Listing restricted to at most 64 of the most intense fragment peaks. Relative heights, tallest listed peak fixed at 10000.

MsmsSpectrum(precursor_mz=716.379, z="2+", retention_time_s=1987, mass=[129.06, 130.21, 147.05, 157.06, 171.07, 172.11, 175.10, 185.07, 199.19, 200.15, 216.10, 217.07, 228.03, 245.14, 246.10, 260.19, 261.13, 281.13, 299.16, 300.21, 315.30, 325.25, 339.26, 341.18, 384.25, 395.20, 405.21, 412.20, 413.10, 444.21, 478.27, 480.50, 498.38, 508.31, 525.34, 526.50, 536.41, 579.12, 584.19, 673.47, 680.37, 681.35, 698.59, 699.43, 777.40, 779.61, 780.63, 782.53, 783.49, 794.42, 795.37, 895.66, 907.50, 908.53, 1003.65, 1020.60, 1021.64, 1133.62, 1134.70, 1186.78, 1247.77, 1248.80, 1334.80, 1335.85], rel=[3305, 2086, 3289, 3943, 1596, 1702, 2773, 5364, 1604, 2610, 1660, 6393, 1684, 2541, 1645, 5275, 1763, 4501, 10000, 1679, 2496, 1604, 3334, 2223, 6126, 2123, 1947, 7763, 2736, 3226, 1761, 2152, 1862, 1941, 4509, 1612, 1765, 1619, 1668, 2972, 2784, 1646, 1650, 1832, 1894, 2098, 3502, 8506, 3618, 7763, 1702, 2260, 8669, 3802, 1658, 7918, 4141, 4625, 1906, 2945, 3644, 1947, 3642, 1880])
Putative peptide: PSNLLINTTCDLK 65%; else PSNLLLNTTCDLK 35%
These differ only by I and L, which have the same mass.
Observed mass: 1430.743 Da
What each peak is, assuming the first: 299.16 -> b3, 907.50 -> y8, 1020.60 -> y9, 412.20 -> b4, 794.42 -> y7, 384.25 -> a4, 185.07 -> b2, 260.19 -> y2, 1133.62 -> y10, 525.34 -> b5, 281.13 -> b3-H2O, 1021.64 -> y9 isotope, 157.06 -> a2, 908.53 -> y8 isotope, 1247.77 -> y11, 1334.80 -> y12, 129.06 -> y1-H2O, 147.05 -> y1, 680.37 -> y6, 413.10 -> b4 isotope, 395.20 -> b4-NH3, 1248.80 -> y11 isotope, 508.31 -> b5-NH3, 1134.70 -> y10 isotope, 777.40 -> y7-NH3, 1335.85 -> y12 isotope, 478.27 -> y4, 795.37 -> y7 isotope, 526.50 -> b5 isotope

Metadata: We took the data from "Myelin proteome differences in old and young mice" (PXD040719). The sample analysed here came from Mus musculus. Recorded for this sample: strain: C57BL/6J; material: sciatic nerve myelin fraction (pooled nerves); extract: myelin isolated by sucrose gradient ultracentrifugation. enzyme=trypsin. MS instrument: Orbitrap Fusion Lumos | fragmentation: HCD. The fragment scans are low resolution (about ±0.5 m/z).